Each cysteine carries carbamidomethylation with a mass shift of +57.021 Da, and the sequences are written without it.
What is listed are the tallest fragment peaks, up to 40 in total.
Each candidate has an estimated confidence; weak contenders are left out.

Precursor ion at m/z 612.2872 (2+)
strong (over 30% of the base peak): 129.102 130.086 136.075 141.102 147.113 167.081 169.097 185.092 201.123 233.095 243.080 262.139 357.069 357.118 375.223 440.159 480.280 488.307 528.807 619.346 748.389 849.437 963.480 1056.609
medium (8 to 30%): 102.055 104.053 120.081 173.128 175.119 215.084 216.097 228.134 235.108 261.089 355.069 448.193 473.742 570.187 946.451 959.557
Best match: EMNTEMLLDK
Confidence: 99%
PTMs: none; Formula: C50H86N12O19S2; Theoretical neutral mass: 1222.5574 Da; Matched intensity: 52%; Bond coverage: 8 of 9; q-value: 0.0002; Measured neutral mass: 1222.560 Da
Ion assignments: y_1 = 147.113, y_2 = 262.139, y_3 = 375.223, y_4 = 488.307, y_5 = 619.346, y_6 = 748.389, y_7 = 849.437, y_8 = 963.480, b_2 = 261.089, y_1-H2O = 129.102, y_1-NH3 = 130.086, y_8-NH3 = 946.451, b_2-H2O = 243.080, b_3-H2O = 357.118, a_1 = 102.055, a_2 = 233.095, internal NT = 216.097, immonium M = 104.053

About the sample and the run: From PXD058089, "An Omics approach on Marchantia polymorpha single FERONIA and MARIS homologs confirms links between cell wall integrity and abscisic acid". Taxonomy: Marchantia polymorpha. Sample conditions: run type: fraction series; material: thallus with rhizoids; pooled conditions: Tak-1, Tak-2, Mpfer-1, Mpmri-1; extract: strong cation exchange fractionation; fraction: SCX fraction 5. The digest was prepared with trypsin. Instrument = Q Exactive Plus; fragmentation = HCD.